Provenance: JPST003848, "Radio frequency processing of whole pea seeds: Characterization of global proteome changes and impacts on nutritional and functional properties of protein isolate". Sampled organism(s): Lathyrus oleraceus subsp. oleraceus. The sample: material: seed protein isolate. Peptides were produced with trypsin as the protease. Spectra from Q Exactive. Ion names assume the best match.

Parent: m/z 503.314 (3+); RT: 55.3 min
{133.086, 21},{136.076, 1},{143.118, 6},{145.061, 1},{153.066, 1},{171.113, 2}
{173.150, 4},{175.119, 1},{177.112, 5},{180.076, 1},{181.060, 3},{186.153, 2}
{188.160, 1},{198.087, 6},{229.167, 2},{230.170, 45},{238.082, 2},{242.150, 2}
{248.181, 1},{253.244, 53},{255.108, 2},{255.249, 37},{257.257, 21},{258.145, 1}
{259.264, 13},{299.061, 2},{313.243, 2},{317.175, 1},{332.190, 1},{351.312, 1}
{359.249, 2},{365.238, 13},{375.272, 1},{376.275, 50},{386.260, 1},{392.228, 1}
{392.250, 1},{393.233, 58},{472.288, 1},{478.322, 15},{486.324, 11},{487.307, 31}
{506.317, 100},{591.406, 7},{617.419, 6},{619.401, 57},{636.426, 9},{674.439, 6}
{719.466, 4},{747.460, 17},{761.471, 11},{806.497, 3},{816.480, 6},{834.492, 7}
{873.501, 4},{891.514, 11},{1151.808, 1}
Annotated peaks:
376.275,y1+
617.419,y3+
674.439,y4+
761.471,y5+
393.233,b1+
506.317,b2+
619.401,b3+
747.460,b4+
834.492,b5+
891.514,b6+
359.249,y1-NH3+
486.324,y2-H2O+
487.307,y2-NH3+
816.480,b5-H2O+
873.501,b6-H2O+
365.238,a1+
478.322,a2+
591.406,a3+
719.466,a4+
806.497,a5+
143.118,int GL-CO
145.061,int SG
171.113,int GL
242.150,int LQ
258.145,int SGL
136.076,imm. Y
230.170,whole tag
Candidate: [+229.1629]-YLLQSGLQK[+229.1629]
Confidence: almost certain
Modified residues: a TMT 6/10/11-plex tag on the N-terminus and a TMT 6/10/11-plex tag on K9
Chemical formula: C64[13C]8H120N14[15N]2O18
Order not fixed by the main ion series: L7-Q8